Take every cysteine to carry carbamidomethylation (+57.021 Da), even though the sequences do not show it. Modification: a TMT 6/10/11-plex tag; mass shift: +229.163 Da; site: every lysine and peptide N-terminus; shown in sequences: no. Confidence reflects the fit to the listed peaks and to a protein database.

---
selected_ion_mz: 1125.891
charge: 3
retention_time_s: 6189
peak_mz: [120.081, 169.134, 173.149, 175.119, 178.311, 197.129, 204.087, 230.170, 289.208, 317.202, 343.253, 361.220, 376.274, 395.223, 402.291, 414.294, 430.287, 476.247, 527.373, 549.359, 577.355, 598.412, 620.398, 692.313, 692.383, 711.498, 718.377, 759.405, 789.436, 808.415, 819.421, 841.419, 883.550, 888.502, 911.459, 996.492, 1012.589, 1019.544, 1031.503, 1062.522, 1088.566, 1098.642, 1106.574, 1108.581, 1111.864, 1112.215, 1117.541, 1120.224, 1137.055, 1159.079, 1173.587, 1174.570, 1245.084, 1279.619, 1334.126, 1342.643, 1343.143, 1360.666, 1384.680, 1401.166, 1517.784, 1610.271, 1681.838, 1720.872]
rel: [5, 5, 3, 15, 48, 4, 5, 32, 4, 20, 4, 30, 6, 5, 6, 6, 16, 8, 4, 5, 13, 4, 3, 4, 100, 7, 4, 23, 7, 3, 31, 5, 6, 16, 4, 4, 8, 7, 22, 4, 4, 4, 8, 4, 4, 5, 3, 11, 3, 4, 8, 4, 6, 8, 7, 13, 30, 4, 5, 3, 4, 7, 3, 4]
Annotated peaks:
- Imm-F, 120.08
- internal PV-CO, 169.13
- y1, 175.12
- internal PV, 197.13
- intact tag, 230.17
- a1, 289.21
- b1, 317.20
- y3, 361.22
- a2, 402.29
- b2, 430.29
- y4, 476.25
- a3, 549.36
- b3, 577.36
- b4, 692.38
- y6, 718.38
- y11 2+, 759.41
- b5, 789.44
- y7, 819.42
- b6, 888.50
- y16 2+, 996.49
- b7, 1019.54
- y9, 1031.50
- b8-H2O, 1088.57
- b8, 1106.57
- y22-NH3 2+, 1334.13
- y22 2+, 1342.64
- y22 2+ M+1, 1343.14
- b10, 1384.68
ID: SLFDPVMSFMGNTSDEKPDTLEDSVR (0.99)
Mods: only the fixed ones | Molecular formula: C140[13C]8H233N33[15N]2O50S2 | Precursor neutral mass: 3374.651 Da

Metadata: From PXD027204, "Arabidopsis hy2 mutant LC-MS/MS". The sample material stems from Arabidopsis thaliana. Conditions of this sample: strain: Col-4; material: seedlings; genotype: wild type; medium: half-strength Murashige and Skoog, 1% sucrose, agar; fraction: 5. For digestion, trypsin was used. Fragmentation: HCD; instrument: Orbitrap Fusion Lumos.